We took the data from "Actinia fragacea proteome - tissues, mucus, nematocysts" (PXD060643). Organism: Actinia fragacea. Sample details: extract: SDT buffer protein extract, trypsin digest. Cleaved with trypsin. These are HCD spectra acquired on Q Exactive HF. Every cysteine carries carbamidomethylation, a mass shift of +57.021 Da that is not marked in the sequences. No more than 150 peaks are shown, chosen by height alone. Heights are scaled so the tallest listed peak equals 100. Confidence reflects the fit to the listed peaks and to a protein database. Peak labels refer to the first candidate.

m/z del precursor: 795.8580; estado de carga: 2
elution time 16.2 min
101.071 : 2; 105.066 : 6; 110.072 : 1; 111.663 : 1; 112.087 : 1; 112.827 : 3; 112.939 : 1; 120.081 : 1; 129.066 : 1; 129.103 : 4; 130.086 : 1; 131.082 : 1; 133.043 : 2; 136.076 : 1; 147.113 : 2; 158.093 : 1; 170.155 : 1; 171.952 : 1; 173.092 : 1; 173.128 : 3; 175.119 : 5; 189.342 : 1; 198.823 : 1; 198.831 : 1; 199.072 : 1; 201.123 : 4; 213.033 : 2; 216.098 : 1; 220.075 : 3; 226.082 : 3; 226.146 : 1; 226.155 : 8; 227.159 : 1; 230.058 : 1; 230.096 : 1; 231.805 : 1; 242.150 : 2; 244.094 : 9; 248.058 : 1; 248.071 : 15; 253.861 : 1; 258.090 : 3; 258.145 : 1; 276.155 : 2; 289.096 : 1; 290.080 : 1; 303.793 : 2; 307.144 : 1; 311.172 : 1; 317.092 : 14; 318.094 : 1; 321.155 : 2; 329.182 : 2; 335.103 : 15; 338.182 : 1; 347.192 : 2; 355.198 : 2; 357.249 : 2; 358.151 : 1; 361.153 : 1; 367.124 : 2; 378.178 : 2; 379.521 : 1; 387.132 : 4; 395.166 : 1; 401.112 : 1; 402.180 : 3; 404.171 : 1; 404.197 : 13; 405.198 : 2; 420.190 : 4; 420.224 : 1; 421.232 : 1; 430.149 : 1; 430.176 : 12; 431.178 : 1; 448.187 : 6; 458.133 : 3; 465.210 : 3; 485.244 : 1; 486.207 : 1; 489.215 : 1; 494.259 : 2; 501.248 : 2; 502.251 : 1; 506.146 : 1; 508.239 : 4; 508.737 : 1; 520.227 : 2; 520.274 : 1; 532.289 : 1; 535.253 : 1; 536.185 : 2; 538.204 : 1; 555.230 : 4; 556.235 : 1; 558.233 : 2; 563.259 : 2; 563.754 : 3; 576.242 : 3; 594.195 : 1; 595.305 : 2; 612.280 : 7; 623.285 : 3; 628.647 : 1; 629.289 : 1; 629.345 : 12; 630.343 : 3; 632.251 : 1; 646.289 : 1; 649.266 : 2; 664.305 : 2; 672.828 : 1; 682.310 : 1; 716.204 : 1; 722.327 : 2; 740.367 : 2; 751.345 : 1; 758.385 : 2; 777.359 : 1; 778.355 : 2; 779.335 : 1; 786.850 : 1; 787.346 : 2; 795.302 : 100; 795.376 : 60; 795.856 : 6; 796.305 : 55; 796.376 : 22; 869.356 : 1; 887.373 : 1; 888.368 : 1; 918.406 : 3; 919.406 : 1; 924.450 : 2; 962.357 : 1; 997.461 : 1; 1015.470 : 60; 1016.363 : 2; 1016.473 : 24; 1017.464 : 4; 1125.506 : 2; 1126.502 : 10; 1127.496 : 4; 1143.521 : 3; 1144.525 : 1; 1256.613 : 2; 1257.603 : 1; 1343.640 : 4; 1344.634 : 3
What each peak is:
147.113	y1 +K
307.144	y2 +C
404.197	y3 +P
532.289	y4 +K
629.345	y5 +P
758.385	y6 +E
1015.470	y8 +PC
508.239	y8²⁺
1143.521	y9 +Q
1256.613	y10 +L
1343.640	y11 +S
248.071	b2 +SC
335.103	b3 +S
448.187	b4 +L
576.242	b5 +Q
129.103	y1-H2O
130.086	y1-NH3
997.461	y8-H2O
1126.502	y9-NH3
563.259	y9-H2O²⁺
563.754	y9-NH3²⁺
230.058	b2-H2O
317.092	b3-H2O
430.176	b4-H2O
558.233	b5-H2O
220.075	a2
420.190	a4
786.850	p-H2O²⁺
787.346	p-NH3²⁺
795.856	p²⁺
173.128	int. SL-CO
201.123	int. SL
226.155	int. PK
230.096	int. PC-CO
242.150	int. LQ
258.090	int. PC
290.080	int. CE
311.172	int. SLQ-H2O
329.182	int. SLQ
355.198	int. EPK
361.153	int. CSL
387.132	int. PCE
489.215	int. CSLQ
612.280	int. PCEPK
101.071	immonium Q
133.043	immonium C(cam)
227.159	int. PK isotope
318.094	b3-H2O isotope
405.198	y3 isotope
431.178	b4-H2O isotope
508.737	y8²⁺ isotope
630.343	y5 isotope
1016.473	y8 isotope
1127.496	y9-NH3 isotope
1144.525	y9 isotope
1344.634	y11 isotope
First choice: SCSLQPCEPKPCK
Chance of being right: 0.99
Modifications: only the fixed ones
Chemical formula: C64H107N19O22S3
Monoisotopic mass: 1589.7000 Da
Mass error: +0.9 ppm
Bonds covered: 10 of 12
From protein: Coadhesin-like (LOC116291854, A0A6P8HJ95)
Location: 572-584
Order not fixed by the main ion series: S1-C2, P6-C7